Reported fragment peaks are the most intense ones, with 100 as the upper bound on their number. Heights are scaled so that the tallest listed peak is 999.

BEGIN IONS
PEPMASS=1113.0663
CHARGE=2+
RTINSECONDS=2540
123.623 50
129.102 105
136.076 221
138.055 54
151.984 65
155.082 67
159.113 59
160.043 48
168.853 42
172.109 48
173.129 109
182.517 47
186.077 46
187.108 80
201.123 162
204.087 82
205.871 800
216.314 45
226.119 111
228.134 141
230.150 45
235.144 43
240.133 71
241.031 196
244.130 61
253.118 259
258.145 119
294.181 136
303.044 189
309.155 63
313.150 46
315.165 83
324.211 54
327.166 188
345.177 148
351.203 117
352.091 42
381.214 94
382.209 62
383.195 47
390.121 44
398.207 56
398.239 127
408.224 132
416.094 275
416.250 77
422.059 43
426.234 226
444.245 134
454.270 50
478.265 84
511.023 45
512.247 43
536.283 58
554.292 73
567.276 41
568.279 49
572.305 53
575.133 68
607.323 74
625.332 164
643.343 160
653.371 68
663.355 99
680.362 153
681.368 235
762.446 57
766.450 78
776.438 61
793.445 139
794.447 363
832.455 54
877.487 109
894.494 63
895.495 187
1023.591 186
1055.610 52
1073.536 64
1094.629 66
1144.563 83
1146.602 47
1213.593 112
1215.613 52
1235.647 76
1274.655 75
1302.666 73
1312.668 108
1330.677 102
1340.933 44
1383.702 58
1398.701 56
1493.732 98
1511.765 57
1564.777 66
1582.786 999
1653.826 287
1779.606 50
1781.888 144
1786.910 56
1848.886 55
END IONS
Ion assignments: y2 +YA (253.12), y11++ (554.29), y13 +GA (1235.65), y14 +Y (1398.70), y16 +PS (1582.79), y17 +A (1653.83), y18 +Q (1781.89), b2 +SL (201.12), b3 +G (258.15), b4 +S (345.18), b5 +V (444.25), b6 +Q (572.31), b7 +A (643.34), b13 (1274.66), b19 (1786.91), y16-H2O (1564.78), b3-H2O (240.13), b4-H2O (327.17), b5-H2O (426.23), b7-H2O (625.33), a2 (173.13), a3 (230.15), a5 (416.25), internal GSV-H2O (226.12), internal GSV (244.13), internal SVQ (315.17), Imm-Y (136.08)
Sequences that fit:
- SLGSVQAPSYGARPVSSAASVYA [99%]
Chemical formula: C97H153N27O33 | Monoisotopic mass: 2224.1124 Da | Precursor mass error: +2.5 ppm | Cleavages seen: 12 of 22 | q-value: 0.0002 | From protein: Keratin, type I cytoskeletal 18 (KRT18, P05783) | Residues: 15-37 | Measured neutral mass: 2224.118 Da | Cleavage: one end was not made by the enzyme | Residues the ladder does not order: S1-L2, P8-S9, G11-A12, P14-A19, S20-V21, Y22-A23

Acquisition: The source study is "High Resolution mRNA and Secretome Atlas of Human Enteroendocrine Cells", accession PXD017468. Origin (species): Homo sapiens. Conditions of this sample: material: organoid conditioned medium; treatment: forskolin; dose: 10 µM; time: 24 h secretion after 5 days differentiation; extract: 10 kDa filtrate, endogenous peptides. Peptides were produced with trypsin as the protease. The instrument was Q Exactive HF, and the fragmentation method was HCD.